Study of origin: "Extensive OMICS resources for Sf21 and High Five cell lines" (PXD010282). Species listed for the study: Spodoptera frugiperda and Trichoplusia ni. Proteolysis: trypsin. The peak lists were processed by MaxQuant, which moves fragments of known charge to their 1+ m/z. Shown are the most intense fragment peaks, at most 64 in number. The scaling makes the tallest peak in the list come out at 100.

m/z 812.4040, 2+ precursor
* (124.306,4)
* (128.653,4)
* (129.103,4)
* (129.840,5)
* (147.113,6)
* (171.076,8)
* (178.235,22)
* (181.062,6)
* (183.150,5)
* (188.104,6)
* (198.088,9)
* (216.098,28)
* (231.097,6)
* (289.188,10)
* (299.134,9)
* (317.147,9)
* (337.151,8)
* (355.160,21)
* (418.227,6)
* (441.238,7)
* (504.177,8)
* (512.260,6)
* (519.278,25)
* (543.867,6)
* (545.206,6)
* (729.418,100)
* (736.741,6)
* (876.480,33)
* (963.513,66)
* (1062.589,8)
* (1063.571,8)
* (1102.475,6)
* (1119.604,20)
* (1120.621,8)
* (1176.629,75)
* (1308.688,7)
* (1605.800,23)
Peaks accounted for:
y7+	729.418
y12+	1176.629
y9+	963.513
y8+	876.480
b2+	216.098
y5+	519.278
y11+	1119.604
y3+	289.188
b2-H2O+	198.088
b3-H2O+	299.134
b3+	317.147
y10+	1062.589
int(PITE)	441.238
y1+	147.113
y4+	418.227
b6-NH3+	545.206
int(TE)	231.097
a2+	188.104
y1-H2O+	129.103
Peptide call: QSTMGGVSFPITEAAK
Probability: 0.99
Could also be: none found
PTMs: none | Elemental formula: C70H114N18O24S | Theoretical neutral mass: 1622.7974 Da | Precursor error: -2.4 ppm | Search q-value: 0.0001 | Protein's organism: Trichoplusia ni